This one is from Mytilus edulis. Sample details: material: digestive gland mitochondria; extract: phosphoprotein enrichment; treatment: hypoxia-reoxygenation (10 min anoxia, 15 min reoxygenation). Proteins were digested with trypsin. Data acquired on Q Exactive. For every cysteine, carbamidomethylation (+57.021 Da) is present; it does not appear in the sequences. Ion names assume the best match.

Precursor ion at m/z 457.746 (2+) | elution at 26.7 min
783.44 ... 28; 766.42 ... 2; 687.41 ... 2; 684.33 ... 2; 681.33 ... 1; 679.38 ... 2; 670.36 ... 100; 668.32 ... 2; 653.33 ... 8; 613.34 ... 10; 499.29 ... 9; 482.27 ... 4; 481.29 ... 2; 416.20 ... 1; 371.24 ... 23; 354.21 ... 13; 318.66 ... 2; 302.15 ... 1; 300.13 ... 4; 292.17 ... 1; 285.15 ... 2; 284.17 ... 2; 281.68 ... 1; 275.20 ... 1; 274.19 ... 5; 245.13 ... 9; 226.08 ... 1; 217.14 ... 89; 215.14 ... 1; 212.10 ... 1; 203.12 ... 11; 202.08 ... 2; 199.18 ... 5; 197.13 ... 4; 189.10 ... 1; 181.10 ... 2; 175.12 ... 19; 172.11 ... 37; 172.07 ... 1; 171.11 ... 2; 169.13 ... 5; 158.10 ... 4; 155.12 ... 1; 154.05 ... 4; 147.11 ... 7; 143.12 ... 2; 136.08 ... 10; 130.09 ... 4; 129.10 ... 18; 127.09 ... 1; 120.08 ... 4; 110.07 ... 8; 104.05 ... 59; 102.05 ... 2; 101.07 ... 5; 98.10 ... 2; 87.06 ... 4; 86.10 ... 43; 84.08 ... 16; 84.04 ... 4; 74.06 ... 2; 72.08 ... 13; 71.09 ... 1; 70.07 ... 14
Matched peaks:
175.12  y1 +R
274.19  y2 +V
371.24  y3 +P
499.29  y4 +Q
613.34  y5 +N
670.36  y6 +G
783.44  y7 +L
245.13  b2 +ML
302.15  b3 +G
416.20  b4 +N
354.21  y3-NH3
481.29  y4-H2O
482.27  y4-NH3
653.33  y6-NH3
766.42  y7-NH3
217.14  a2
143.12  int LG-CO
169.13  int PV-CO
171.11  int LG
172.07  int GN
197.13  int PV
285.15  int LGN
300.13  int GNQ
70.07  imm(P)
72.08  imm(V)
84.04  imm(Q-NH3)
86.10  imm(L/I)
87.06  imm(N)
101.07  imm(Q)
104.05  imm(M)
Leading candidate: MLGNQPVR
Confidence: 99%
Mods: none | Monoisotopic mass: 913.4804 Da | Intensity explained: 75% | Backbone bonds with an ion: 7 of 7 | Protein match: SLC2A13 (MEDL_59130, A0A8S3UT14) | Species: Mytilus edulis